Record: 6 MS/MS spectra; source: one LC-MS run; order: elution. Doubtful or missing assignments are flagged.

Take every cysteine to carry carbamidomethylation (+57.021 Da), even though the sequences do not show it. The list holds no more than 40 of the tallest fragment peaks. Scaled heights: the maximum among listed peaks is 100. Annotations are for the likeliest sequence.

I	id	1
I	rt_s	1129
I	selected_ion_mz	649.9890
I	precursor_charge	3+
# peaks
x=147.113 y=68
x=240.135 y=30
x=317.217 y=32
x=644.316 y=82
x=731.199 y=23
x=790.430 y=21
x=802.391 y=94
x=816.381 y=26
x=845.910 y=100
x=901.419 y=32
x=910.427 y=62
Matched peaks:
- y1, 147.113
- b2-H2O, 240.135
- y3, 317.217
- p-NH3^3, 644.316
- y7, 790.430
- y13^2, 802.391
- b13^2, 816.381
- y14^2, 845.910
- b15^2, 901.419
- y15^2, 910.427
Likeliest peptide: KESPEEESK[+114.0429]TKEDAVK
Estimated confidence: good
Other possibilities: none in contention
Monoisotopic mass: 1946.9433 Da | Bonds covered: 6 of 15 | Protein: Protein mono-ADP-ribosyltransferase PARP14 (Parp14, Q2EMV9) | Organism: Mus musculus

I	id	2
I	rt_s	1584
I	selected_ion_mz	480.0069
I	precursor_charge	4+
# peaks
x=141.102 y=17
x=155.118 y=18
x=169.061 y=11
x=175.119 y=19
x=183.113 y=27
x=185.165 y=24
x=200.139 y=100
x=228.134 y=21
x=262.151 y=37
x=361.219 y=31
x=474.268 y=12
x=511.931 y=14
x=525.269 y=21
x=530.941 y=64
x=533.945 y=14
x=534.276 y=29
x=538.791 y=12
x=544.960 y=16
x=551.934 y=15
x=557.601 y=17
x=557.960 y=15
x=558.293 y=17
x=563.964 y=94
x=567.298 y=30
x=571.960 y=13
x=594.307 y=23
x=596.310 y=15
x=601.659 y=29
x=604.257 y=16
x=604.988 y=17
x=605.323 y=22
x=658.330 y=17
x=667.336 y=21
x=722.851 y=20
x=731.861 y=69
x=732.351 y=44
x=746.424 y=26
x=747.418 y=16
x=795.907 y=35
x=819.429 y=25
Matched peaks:
- y1, 175.119
- a2, 200.139
- b2, 228.134
- y2, 262.151
- y3, 361.219
- y7^2, 474.268
- y12^3, 530.941
- y8^2, 538.791
- int SEK[+114.0429]V, 558.293
- y13^3, 563.964
- y9-NH3^2, 594.307
- y14^3, 601.659
- y10-H2O^2, 658.330
- y10^2, 667.336
- y11-H2O^2, 722.851
- y11^2, 731.861
- y12^2, 795.907
- y6, 819.429
Likeliest peptide: NLVKEEQEKSEK[+114.0429]VSR
Estimated confidence: good
Other possibilities: NLVKEEQEK[+114.0429]SEKVSR, speculative
The doubt is over which residue is modified.
Monoisotopic mass: 1915.9963 Da | Bonds covered: 11 of 14 | Protein: ADP-ribosylation factor-binding protein GGA2 (Gga2, Q6P5E6) | Organism: Mus musculus

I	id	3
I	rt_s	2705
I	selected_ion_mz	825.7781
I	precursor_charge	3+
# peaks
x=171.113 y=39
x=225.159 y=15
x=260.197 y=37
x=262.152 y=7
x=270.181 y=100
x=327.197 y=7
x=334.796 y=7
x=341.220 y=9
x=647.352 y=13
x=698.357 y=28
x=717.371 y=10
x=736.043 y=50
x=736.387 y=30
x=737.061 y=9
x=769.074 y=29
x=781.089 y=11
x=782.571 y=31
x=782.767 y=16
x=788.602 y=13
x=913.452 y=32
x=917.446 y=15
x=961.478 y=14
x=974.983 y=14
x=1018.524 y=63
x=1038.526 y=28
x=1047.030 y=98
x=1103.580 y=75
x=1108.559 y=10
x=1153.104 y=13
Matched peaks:
- b2, 171.113
- y2, 260.197
- b3, 270.181
- y19^3, 769.074
- y14^2, 913.452
- y8, 961.478
- y16^2, 1018.524
- y17-NH3^2, 1038.526
- y17^2, 1047.030
- y18^2, 1103.580
- b19^2, 1108.559
- y19^2, 1153.104
Likeliest peptide: GLVLGPIHK[+114.0429]NQKDEINETDLK
Estimated confidence: fair
Other possibilities: GLVLGPIHKNQK[+114.0429]DEINETDLK, speculative
The doubt is over which residue is modified.
Protein: Amino acid transporter heavy chain SLC3A2 (Slc3a2, P10852) | Organism: Mus musculus

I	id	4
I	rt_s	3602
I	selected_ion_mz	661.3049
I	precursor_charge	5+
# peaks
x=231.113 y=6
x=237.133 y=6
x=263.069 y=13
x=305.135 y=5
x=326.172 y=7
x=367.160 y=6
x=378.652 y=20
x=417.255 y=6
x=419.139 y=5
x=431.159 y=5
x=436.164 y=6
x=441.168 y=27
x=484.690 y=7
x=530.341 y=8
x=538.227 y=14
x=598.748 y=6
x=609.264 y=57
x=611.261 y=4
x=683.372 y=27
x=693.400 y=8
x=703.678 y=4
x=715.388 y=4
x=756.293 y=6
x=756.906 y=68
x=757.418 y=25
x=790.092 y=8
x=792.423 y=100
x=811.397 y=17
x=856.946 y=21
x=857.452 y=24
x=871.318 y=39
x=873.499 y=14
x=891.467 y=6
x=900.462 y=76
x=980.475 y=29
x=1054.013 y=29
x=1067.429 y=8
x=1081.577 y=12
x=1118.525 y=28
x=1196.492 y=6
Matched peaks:
- int M[+15.9949]D, 263.069
- b6^2, 305.135
- int PVE, 326.172
- b7^2, 378.652
- y2, 417.255
- int DPAM[+15.9949], 431.159
- b8^2, 436.164
- b4, 441.168
- b9^2, 484.690
- y3, 530.341
- b5, 538.227
- b11^2, 598.748
- b6, 609.264
- y9^2, 683.372
- y4, 693.400
- b7, 756.293
- y10^2, 756.906
- y11^2, 792.423
- y18^3, 811.397
- y12^2, 856.946
- y12^2 13C, 857.452
- b8, 871.318
- y13-H2O^2, 891.467
- y13^2, 900.462
- y14^2, 980.475
- y15^2, 1054.013
- b10, 1067.429
- y7, 1081.577
- y16^2, 1118.525
- b11, 1196.492
Likeliest peptide: SHTDPAM[+15.9949]DPVEFCSEAFQRPYQYLK[+114.0429]R
Estimated confidence: firm
Other possibilities: none in contention
Monoisotopic mass: 3301.4921 Da | Bonds covered: 18 of 25 | Protein: E3 ubiquitin-protein ligase RNF213 (Rnf213, E9Q555) | Organism: Mus musculus

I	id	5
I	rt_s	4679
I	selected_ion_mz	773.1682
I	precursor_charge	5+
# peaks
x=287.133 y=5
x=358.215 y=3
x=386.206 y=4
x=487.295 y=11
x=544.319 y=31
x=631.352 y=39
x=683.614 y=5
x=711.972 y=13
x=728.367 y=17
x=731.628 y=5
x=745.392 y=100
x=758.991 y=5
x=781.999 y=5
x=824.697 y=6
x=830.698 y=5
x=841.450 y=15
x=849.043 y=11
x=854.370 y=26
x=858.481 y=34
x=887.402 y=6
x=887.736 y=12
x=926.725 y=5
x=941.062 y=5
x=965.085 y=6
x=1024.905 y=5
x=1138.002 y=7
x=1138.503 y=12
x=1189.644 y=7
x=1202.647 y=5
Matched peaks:
- int SQA, 287.133
- int SQAV, 386.206
- y5, 487.295
- y6, 544.319
- y7, 631.352
- b15^3, 683.614
- y8-NH3, 728.367
- y8, 745.392
- b17^3, 758.991
- b19^3, 830.698
- y9-NH3, 841.450
- b20^3, 854.370
- y9, 858.481
- b21^3, 887.402
- b21^3 13C, 887.736
- b15^2, 1024.905
- b17^2, 1138.002
- b17^2 13C, 1138.503
- y12, 1202.647
Likeliest peptide: QREEM[+15.9949]DTTHCMK[+114.0429]QNEIISQAVCALLNSGGGVVR
Estimated confidence: tentative
Other possibilities: QREEMDTTHCM[+15.9949]K[+114.0429]QNEIISQAVCALLNSGGGVVR, tentative
The doubt is over which residue is modified.

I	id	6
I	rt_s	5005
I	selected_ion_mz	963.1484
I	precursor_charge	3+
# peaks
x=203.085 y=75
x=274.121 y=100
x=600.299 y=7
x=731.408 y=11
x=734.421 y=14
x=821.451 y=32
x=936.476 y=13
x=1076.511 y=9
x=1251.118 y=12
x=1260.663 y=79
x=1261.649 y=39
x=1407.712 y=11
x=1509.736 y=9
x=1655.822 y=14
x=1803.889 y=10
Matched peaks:
- b2, 203.085
- b3, 274.121
- y5, 734.421
- y6, 821.451
- y7, 936.476
- y22^2, 1251.118
- y10, 1260.663
- y11, 1407.712
- y13, 1655.822
Likeliest peptide: AMALPSSGEGLAFFTFPNIDSPTK[+114.0429]FK
Estimated confidence: good
Other possibilities: none in contention
Monoisotopic mass: 2886.4262 Da | Bonds covered: 9 of 25 | Protein: Heme oxygenase 1 (Hmox1, P14901) | Organism: Mus musculus

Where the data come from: The origin of the sample is Mus musculus. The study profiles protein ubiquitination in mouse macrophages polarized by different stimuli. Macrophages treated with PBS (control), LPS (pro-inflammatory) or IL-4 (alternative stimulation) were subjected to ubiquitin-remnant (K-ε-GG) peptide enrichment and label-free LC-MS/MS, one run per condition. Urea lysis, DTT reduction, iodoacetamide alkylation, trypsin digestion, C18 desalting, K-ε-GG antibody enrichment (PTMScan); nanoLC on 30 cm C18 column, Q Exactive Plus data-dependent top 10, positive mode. Experimental condition: material: macrophages; treatment: lipopolysaccharide; extract: K-ε-GG ubiquitin remnant peptide enrichment. Enzyme used for proteolysis: trypsin. The experiment used HCD for fragmentation.